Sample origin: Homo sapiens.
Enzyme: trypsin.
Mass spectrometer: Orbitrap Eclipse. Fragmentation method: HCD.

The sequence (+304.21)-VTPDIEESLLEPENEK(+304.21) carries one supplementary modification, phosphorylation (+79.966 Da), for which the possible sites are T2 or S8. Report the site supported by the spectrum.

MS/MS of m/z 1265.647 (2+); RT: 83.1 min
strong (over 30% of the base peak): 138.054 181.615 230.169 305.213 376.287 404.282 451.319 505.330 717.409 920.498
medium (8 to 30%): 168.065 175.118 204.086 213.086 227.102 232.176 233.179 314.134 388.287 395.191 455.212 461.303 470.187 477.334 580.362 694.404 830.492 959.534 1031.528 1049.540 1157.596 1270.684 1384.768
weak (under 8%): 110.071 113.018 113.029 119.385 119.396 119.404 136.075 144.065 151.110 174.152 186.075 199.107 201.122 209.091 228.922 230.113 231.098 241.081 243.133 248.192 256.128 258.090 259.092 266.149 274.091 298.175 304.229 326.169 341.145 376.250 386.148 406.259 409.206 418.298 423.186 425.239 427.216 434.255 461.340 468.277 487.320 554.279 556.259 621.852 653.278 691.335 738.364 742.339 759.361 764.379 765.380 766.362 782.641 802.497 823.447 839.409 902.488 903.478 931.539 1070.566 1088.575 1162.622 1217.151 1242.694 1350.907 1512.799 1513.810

The site of modification is S8; the peptide is (+304.21)-VTPDIEES(+79.97)LLEPENEK(+304.21). Compatible with b2 at 505.330, b4 at 717.409 and b5 at 830.492: S8. Not compatible: T2.

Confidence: 0.99
Labelled peaks:
y1	451.319
y2	580.362
y3	694.404
y4	823.447
y5	920.498
y6	1049.540
y7	1162.622
b1	404.282
b2	505.330
b4	717.409
b5	830.492
b6	959.534
b7	1088.575
y5-H2O	902.488
y5-NH3	903.478
y6-H2O	1031.528
b2-H2O	487.320
b7-H2O	1070.566
b8-H3PO4	1157.596
b9-H3PO4	1270.684
b11-H3PO4	1512.799
a1	376.287
a2	477.334
a5	802.497
a6	931.539
internal TP	199.107
internal EP-H2O	209.091
internal PD	213.086
internal EP	227.102
internal EE-CO	231.098
internal EE-H2O	241.081
internal IE	243.133
internal EE	259.092
internal TPD	314.134
internal PDI	326.169
internal PEN	341.145
internal TPDI	427.216
internal PDIE	455.212
internal EPEN	470.187
tag ion	305.213
b11-H3PO4 iso1	1513.810